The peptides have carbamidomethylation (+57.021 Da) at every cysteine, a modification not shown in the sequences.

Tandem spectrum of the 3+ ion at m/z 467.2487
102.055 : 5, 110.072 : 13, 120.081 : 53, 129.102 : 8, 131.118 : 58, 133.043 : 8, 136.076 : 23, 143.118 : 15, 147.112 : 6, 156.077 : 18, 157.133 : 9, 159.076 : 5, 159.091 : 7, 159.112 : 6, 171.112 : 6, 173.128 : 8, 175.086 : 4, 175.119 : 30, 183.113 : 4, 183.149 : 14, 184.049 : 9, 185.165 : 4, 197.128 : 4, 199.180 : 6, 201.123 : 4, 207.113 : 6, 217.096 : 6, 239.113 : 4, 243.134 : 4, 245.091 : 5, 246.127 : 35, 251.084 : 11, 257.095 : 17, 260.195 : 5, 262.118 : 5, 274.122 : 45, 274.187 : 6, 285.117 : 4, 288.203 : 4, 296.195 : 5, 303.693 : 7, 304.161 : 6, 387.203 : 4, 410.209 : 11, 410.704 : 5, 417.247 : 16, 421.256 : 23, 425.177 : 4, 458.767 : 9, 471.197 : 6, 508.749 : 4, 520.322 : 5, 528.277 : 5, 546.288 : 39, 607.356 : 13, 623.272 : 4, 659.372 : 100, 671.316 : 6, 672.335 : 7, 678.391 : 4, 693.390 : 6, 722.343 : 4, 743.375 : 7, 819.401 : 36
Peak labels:
m/z 120.08: F immonium
m/z 175.12: y1
m/z 421.26: y3
m/z 607.36: y5
m/z 110.07: H immonium
m/z 274.19: y2
m/z 520.32: y4
m/z 102.06: E immonium
m/z 159.08: a2
m/z 623.27: b6
m/z 425.18: b4
m/z 722.34: b7
m/z 678.39: y6
Leading candidate: GETHPTVASVFVR 99%
Chemical formula: C62H98N18O19 | Calculated monoisotopic mass: 1398.7256 Da | Error: -0.9 ppm | Share of listed intensity explained: 21% | Measured neutral mass: 1398.724 Da | Residues whose order the peaks leave open: G1-H4, P5-T6

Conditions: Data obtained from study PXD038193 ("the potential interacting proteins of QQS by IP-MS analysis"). This one is from Arabidopsis thaliana. The study looks for proteins that interact with QQS in Arabidopsis anthers at flower stages 12-15. Anthers from plants overexpressing tagged QQS (35S:QQS-Flag or 35S:QQS-GFP) and from wild type were immunoprecipitated with anti-FLAG or anti-GFP and analysed by MS. Wild type serves as the background control for each tag. The sample: material: anthers; time: flower stage 12-15; genotype: wild type; extract: anti-FLAG immunoprecipitation. Proteins were digested with trypsin. Instrument and fragmentation method: LTQ, HCD.